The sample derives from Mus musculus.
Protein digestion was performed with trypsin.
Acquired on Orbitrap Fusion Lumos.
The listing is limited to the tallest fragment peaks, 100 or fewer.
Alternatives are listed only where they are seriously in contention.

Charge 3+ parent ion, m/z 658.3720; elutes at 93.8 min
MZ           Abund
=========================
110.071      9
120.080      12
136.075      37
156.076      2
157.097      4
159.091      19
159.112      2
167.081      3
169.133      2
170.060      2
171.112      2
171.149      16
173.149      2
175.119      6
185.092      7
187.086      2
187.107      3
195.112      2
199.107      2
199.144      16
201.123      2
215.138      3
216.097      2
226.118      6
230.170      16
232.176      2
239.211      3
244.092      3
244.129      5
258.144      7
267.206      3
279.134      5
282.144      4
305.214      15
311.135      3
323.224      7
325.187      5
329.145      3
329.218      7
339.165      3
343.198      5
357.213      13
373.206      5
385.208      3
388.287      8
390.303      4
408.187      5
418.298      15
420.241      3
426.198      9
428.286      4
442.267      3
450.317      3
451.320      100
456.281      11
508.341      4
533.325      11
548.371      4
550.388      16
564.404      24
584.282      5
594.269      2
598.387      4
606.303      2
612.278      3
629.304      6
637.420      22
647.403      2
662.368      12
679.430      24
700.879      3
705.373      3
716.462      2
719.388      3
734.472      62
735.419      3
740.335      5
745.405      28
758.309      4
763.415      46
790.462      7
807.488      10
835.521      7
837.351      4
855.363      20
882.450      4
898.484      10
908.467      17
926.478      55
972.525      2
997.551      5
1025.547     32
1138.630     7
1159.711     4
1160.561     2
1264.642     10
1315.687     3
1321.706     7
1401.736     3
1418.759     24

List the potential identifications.
  VVVSGLPPSGSWQDLK[TMTpro] [0.99]

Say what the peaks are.
159.091 [imm W] | 171.149 [a2] | 199.144 [b2] | 226.118 [VSG-H2O internal] | 244.129 [VSG internal] | 258.144 [SGL internal] | 282.144 [PPS internal] | 305.214 [tag ion] | 329.145 [PSGS internal] | 339.165 [PPSG internal] | 343.198 [VVSG internal] | 357.213 [VSGL internal] | 426.198 [PPSGS internal] | 442.267 [b5] | 451.320 [y1] | 564.404 [y2] | 612.278 [PPSGSW internal] | 679.430 [y3] | 700.879 [y10-H2O++] | 790.462 [y4-NH3] | 807.488 [y4] | 1321.706 [y9] | 1401.736 [y10-NH3] | 1418.759 [y10]

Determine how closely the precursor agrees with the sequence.
The computed m/z is 658.3724; the error is therefore -0.6 ppm.

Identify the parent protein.
Serine/arginine-rich splicing factor 1 (Srsf1, Q6PDM2), residues 123 to 138.

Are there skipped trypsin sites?
Zero.